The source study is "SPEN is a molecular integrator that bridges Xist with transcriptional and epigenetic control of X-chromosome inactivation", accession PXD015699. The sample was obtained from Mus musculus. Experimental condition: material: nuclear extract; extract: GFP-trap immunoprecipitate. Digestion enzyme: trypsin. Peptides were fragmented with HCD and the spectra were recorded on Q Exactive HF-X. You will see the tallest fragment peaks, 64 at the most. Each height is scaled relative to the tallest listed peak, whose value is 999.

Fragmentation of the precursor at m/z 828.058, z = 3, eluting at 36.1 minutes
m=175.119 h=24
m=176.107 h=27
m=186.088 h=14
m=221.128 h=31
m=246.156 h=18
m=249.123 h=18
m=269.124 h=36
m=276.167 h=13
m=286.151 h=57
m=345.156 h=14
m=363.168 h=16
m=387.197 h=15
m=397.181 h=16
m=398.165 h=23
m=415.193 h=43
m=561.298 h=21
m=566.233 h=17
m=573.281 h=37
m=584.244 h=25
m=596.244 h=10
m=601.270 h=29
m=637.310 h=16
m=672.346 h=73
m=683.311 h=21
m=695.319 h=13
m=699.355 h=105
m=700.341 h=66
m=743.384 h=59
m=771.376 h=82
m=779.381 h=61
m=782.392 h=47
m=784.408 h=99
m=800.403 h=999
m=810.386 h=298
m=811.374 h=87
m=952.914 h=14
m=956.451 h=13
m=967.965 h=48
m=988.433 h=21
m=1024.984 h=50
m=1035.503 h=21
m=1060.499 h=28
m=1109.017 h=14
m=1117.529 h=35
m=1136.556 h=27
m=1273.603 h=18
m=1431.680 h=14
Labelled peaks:
- 175.119: y1 +R
- 246.156: y2 +A
- 561.298: y5 +VSE
- 1035.503: y10
- 1136.556: y11 +T
- 1273.603: y12 +H
- 637.310: y12++
- 1431.680: y14 +SA
- 967.965: y18++
- 1024.984: y19++ +N
- 1060.499: y20++ +A
- 1117.529: y21++ +N
- 249.123: b2 +FT
- 363.168: b3 +N
- 695.319: b6 +ANF
- 811.374: b15++
- 1109.017: y21-NH3++
- 345.156: b3-H2O
- 952.914: b18-NH3++
- 221.128: a2
Top candidate: FTNANFQEVSAHTSSGKDVSEAR, 99%
Formula: C104H160N32O39 | Bonds covered: 13 of 22 | From protein: Protein AF-10 (Mllt10, O54826) | Protein positions: 289-311 | Protein's organism: Mus musculus | Measured neutral mass: 2481.152 Da | Stretches of unproven order: F1-T2, Q7-V9, S10-A11, G16-D18, V19-E21